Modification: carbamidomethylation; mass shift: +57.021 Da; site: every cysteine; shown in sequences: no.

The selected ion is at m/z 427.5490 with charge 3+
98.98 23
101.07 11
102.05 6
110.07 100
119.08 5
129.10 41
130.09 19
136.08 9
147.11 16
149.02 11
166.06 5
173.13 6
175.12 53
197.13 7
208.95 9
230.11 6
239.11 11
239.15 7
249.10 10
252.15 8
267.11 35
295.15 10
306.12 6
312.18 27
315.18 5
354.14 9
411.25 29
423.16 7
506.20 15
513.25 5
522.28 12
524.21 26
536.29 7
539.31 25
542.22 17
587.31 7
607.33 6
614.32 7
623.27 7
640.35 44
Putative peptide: HESSTVTQVHR (0.99)
Mods: none
Calculated mass: 1279.6269 Da
Error: -1.4 ppm
Intensity explained: 65%
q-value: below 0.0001
Organism: Schistosoma mansoni
Assigned peaks:
98.98 23 none
101.07 11 imm Q
102.05 6 imm E
110.07 100 imm H
119.08 5 none
129.10 41 none
130.09 19 none
136.08 9 none
147.11 16 none
149.02 11 none
166.06 5 none
173.13 6 none
175.12 53 y1
197.13 7 none
208.95 9 none
230.11 6 int(TQ)
239.11 11 a2
239.15 7 none
249.10 10 b2-H2O
252.15 8 none
267.11 35 b2
295.15 10 y2-NH3
306.12 6 none
312.18 27 y2
315.18 5 none
354.14 9 b3
411.25 29 y3
423.16 7 b4-H2O
506.20 15 none
513.25 5 none
522.28 12 y4-NH3
524.21 26 b5-H2O
536.29 7 none
539.31 25 y4
542.22 17 b5
587.31 7 none
607.33 6 none
614.32 7 none
623.27 7 none
640.35 44 y5

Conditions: organism=Schistosoma mansoni. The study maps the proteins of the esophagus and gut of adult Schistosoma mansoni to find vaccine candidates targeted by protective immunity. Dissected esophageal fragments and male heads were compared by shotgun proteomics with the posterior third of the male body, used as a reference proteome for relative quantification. The proteins underwent trypsin digestion.